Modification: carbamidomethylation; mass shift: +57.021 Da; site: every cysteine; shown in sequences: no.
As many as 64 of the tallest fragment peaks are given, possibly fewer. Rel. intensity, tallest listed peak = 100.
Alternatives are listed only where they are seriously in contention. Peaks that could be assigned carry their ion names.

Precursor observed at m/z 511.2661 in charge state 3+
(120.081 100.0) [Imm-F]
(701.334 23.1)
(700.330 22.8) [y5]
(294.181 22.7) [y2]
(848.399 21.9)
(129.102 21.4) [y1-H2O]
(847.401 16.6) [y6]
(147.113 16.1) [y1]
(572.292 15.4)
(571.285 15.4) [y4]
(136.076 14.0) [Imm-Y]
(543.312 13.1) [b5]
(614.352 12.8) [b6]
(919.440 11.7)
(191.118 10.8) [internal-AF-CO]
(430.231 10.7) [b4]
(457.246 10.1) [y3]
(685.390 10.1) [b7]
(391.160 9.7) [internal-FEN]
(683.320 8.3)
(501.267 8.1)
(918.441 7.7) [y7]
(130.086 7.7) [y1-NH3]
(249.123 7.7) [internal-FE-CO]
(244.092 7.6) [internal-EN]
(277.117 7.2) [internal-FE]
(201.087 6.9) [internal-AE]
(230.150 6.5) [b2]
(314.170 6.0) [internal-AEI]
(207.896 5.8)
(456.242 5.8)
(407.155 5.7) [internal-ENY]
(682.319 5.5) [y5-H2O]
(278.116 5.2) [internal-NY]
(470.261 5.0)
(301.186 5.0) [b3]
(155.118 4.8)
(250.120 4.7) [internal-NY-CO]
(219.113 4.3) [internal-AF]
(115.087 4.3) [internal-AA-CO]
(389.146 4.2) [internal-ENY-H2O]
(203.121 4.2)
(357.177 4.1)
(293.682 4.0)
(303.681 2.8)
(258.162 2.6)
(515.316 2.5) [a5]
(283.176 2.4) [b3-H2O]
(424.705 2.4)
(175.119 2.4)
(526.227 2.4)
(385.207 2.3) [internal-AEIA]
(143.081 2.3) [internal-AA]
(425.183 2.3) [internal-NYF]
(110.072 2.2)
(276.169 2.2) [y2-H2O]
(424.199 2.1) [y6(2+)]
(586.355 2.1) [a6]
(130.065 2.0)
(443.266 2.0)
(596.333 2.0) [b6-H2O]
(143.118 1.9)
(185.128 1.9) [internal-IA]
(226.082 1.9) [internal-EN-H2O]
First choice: TKAEIAAFENYFK
Estimated probability: 99%
Modifications: none; Elemental formula: C72H106N16O21; Monoisotopic mass: 1530.7718 Da; Precursor mass error: +3.0 ppm; Explained intensity: 75%; Backbone bonds with an ion: 11 of 12; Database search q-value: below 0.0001; Order not fixed by the main ion series: T1-K2

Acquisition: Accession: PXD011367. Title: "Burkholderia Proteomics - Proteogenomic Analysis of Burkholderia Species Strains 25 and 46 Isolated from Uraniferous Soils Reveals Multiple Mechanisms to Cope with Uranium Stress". Taxonomy: Burkholderia sp. H5.7(2011). Sample details: strain: SRS-46; genome: SAMN08567954; material: cells; treatment: uranyl nitrate; dose: 1000 µM uranium; time: 1 day; medium: 4 M medium with 0.04% yeast extract. Protein cleavage by trypsin. Source instrument: Q Exactive.